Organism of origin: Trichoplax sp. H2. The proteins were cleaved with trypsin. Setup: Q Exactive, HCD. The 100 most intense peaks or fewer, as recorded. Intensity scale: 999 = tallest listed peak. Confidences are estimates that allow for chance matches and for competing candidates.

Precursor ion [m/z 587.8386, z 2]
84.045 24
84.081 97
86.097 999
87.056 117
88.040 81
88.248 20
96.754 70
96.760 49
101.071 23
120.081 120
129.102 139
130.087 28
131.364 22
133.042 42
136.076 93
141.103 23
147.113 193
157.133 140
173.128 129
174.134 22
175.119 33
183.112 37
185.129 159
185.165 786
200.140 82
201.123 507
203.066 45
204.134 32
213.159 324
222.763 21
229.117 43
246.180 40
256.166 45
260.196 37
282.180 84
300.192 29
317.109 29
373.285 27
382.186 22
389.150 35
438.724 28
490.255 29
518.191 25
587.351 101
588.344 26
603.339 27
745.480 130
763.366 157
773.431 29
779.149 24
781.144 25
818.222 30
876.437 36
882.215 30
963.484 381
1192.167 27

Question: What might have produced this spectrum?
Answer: SDNLSTIAILK
Estimated probability: 98%

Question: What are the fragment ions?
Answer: 84.081 [immonium K-17], 86.097 [immonium L/I], 87.056 [immonium N], 88.040 [immonium D], 129.102 [y1-18], 130.087 [y1-17], 147.113 [y1], 203.066 [b2], 260.196 [y2], 317.109 [b3], 373.285 [y3], 745.480 [y7]